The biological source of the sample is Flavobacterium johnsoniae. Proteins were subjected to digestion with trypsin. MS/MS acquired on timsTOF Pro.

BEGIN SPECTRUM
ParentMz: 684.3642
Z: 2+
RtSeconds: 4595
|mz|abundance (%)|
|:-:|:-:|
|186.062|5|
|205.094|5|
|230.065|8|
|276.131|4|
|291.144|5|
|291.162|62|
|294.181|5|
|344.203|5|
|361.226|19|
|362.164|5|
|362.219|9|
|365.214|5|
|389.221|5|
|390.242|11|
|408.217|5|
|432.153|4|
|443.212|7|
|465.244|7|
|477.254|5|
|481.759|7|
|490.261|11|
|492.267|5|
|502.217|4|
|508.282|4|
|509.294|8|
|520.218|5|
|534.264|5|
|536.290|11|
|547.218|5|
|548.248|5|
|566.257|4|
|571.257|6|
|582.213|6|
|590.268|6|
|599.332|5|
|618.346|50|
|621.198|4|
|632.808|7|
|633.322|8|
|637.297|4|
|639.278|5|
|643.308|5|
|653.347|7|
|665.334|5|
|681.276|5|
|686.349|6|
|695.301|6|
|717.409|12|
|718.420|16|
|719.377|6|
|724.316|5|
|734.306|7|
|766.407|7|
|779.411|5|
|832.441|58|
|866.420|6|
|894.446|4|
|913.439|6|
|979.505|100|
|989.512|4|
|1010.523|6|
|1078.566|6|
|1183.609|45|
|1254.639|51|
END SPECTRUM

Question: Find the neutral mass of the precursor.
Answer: From (m/z − 1.00728) × 2 we get 1366.714 Da.

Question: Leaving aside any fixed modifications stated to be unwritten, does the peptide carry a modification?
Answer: Modifications to report: none.

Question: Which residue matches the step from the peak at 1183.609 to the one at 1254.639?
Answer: Difference 71.030, in line with alanine (A) (residue mass 71.037).

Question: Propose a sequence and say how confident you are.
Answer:
1. IAGFFDVDLVSGK, confident

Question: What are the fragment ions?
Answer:
* 291.162 = y3
* 390.242 = y4
* 618.346 = y6
* 717.409 = y7
* 832.441 = y8
* 979.505 = y9
* 490.261 = y9++
* 1183.609 = y11
* 1254.639 = y12
* 389.221 = b4
* 536.290 = b5
* 408.217 = y8-NH3++
* 361.226 = a4
* 443.212 = internal DVDL

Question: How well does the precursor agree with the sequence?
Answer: +0.4 ppm, based on a calculated m/z of 684.3639.

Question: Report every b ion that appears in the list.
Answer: b4 and b5.

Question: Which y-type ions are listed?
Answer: y3, y4, y6, y7, y8, y9, y11 and y12.